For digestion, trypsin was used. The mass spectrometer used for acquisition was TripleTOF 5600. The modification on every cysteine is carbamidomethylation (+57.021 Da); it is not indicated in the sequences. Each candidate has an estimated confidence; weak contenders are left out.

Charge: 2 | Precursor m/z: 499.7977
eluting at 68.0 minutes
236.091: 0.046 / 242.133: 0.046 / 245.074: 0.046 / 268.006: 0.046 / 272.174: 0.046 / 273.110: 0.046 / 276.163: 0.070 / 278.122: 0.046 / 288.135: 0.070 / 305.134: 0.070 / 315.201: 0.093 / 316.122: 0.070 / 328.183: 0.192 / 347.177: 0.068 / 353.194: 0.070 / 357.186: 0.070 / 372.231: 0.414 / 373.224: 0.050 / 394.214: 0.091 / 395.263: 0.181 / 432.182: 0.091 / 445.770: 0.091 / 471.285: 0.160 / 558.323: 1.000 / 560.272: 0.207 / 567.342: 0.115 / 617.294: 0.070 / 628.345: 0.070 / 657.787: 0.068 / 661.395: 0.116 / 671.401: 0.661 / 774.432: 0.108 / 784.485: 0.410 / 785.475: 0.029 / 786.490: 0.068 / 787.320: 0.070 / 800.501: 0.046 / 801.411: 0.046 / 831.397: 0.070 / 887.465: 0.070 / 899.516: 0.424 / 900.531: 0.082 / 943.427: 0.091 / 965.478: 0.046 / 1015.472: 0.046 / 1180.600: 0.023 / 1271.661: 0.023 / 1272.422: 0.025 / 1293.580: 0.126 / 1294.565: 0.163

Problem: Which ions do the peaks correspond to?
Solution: y3 +PAK (315.201) | y5 +VG (471.285) | y6 +S (558.323) | y7 +I (671.401) | y8 +L (784.485) | y9 +D (899.516) | b3 +VDL (328.183)

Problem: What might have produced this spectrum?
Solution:
#1 VDLISVGPAK | confident

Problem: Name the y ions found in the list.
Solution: y3, y5, y6, y7, y8 and y9.

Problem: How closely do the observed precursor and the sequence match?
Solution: Calculation gives m/z 499.7977, hence an error of +0.1 ppm.

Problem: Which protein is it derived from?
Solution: HMA domain-containing protein (Q8LCK3), residues 64 to 73 (not unique: other genes encoding it, 4).

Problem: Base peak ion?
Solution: It is y6 at m/z 558.323: the last 6 residues (SVGPAK), charge 1+.